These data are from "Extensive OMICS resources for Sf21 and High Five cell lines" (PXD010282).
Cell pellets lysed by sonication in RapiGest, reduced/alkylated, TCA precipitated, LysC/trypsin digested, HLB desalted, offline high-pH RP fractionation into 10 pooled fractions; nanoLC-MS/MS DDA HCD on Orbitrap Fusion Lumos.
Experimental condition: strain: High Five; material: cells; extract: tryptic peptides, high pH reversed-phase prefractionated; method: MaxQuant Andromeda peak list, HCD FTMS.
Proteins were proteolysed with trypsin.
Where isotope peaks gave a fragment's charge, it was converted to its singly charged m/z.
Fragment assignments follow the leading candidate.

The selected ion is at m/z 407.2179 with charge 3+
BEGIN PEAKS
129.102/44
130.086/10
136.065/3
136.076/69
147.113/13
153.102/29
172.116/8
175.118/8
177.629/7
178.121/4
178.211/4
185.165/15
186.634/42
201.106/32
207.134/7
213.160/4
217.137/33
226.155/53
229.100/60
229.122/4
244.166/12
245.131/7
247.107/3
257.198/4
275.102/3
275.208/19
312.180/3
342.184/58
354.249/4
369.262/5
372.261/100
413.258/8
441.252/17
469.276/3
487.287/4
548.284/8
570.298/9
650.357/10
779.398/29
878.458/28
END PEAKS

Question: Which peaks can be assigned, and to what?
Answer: y1 (147.11); y2 (275.21); y3 (372.26); y3^2 (186.63); y4 (487.29); y5 (650.36); y6 (779.40); y7 (878.46); b2 (229.10); b3 (342.18); b4 (441.25); b5 (570.30); y1-18 (129.10); y1-17 (130.09); y2-18 (257.20); y3-18 (354.25); y3-17^2 (178.12); y4-18 (469.28); a2 (201.11); a4 (413.26); int. IV-28 (185.17); int. IV (213.16); int. MI-28 (217.14); int. PK (226.16); int. MI (245.13); immonium Y (136.08)

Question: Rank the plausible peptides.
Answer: PMIVEYDPKK (0.99)

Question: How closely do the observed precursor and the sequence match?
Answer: We calculate m/z 407.2179, so the error is 0.0 ppm.

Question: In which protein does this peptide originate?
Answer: Proton-coupled amino acid transporter-like protein CG1139 isoform X1 (LOC118268686, A0A9R0D3U9, Spodoptera frugiperda), residues 26 to 35; number of other genes with the same peptide: 2.

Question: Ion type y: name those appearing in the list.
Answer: y1, y2, y3, y4, y5, y6 and y7.

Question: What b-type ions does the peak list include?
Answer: b2, b3, b4 and b5.